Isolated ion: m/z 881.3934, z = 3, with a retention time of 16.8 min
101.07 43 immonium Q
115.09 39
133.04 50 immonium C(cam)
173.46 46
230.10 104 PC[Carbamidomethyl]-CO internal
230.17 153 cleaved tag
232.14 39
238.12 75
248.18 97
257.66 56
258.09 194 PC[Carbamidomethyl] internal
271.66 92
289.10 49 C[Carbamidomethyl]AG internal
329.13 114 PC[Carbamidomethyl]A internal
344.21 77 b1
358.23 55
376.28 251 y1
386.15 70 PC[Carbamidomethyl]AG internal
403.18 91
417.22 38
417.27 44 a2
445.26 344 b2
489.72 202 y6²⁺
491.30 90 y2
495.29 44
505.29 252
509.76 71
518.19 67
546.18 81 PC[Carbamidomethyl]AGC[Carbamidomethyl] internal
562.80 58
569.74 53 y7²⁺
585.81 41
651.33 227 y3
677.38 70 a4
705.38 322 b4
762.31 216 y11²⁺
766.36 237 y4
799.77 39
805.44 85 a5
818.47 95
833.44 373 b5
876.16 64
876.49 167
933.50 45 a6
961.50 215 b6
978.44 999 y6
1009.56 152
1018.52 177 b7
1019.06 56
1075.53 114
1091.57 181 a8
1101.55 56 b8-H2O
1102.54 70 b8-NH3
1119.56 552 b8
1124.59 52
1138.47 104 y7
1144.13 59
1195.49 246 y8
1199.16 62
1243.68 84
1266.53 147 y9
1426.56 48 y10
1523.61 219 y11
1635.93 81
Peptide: [TMT6plex]-NTPYQQGTPC[Carbamidomethyl]AGC[Carbamidomethyl]PDDC[Carbamidomethyl]DK[TMT6plex] - 99%
Molecular formula: C102[13C]8H170N28[15N]2O39S3; Intensity explained: 75%; Backbone bonds with an ion: 16 of 18; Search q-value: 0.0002; Protein: Cysteine-rich secretory protein 2 (CRISP2, P16562); Location: 180-198; Residues whose order the peaks leave open: P3-Y4, P14-D15

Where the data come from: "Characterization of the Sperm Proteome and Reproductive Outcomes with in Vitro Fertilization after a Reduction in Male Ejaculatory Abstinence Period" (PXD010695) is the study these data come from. Species sampled: Homo sapiens. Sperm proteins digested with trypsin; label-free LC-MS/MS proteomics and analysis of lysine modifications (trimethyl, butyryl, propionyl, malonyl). Experimental condition: material: sperm from semen; clinical group: normal. The proteins had been digested by trypsin. How were the spectra acquired? On Orbitrap Fusion, using HCD.